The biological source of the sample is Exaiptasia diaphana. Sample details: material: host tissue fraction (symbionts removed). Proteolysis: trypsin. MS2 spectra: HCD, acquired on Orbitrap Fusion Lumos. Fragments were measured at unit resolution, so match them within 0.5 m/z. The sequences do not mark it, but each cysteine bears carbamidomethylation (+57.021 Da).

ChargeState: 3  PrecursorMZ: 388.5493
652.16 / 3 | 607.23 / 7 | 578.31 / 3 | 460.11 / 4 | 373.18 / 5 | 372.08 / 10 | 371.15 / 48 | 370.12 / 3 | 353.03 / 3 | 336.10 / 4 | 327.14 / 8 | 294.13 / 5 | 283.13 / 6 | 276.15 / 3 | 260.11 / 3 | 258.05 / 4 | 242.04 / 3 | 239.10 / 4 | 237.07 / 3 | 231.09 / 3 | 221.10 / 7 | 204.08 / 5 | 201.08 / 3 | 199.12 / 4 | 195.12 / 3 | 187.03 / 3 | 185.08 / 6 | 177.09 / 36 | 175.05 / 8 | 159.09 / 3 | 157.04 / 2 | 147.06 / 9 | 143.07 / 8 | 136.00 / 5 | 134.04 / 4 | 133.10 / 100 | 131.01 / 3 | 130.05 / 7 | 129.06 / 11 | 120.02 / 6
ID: VIADIKDDFK (moderate)
Labelled peaks: 147.06 y1, 294.13 y2, 327.14 y5^2, 143.07 b3^2, 129.06 y1-H2O, 195.12 b2-H2O, 185.08 a2, 371.15 a4, 120.02 imm(F)